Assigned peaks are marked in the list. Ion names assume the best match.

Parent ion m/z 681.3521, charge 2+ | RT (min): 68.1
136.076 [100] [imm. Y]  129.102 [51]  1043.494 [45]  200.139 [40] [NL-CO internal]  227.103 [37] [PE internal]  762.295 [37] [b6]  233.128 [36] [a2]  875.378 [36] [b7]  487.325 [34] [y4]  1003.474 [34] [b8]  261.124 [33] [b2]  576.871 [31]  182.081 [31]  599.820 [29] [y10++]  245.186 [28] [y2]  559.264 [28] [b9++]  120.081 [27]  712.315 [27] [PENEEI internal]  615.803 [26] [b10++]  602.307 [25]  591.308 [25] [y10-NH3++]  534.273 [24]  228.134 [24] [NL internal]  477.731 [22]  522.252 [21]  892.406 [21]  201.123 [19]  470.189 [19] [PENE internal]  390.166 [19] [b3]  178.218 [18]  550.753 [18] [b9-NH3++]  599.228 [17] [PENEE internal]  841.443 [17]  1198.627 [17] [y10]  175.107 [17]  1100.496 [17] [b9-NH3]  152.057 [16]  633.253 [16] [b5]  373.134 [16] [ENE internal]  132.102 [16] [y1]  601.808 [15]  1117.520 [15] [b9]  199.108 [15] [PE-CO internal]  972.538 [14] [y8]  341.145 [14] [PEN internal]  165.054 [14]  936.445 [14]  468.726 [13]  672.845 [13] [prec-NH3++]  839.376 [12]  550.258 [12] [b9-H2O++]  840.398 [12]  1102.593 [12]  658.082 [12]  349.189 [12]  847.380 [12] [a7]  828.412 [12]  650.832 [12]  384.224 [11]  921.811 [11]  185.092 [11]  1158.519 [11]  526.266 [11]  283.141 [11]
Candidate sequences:
1. YPENEEIKNLL (99%)
Modified residues: none
Precursor mass error: +1.6 ppm
Explained intensity: 58%
Backbone bonds with an ion: 9 of 10
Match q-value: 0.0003
Protein: WD repeat-containing protein 11 (WDR11, Q9BZH6)
Residues: 877-887
Taxon: Homo sapiens

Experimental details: Material from Homo sapiens was analysed. HLA-I immunoprecipitation from isolated hepatocytes; peptides eluted with 0.15% TFA, 10 kDa filtered, C18/HLB desalted; nanoLC (50 cm C18, 2 h gradient) on Orbitrap Fusion Lumos, positive mode, DDA with HCD fragmentation. Sample conditions: extract: HLA-I bound peptides (immunoprecipitation). The samples were not digested with a protease. For these measurements the instrument was Orbitrap Fusion Lumos and fragmentation was done by HCD.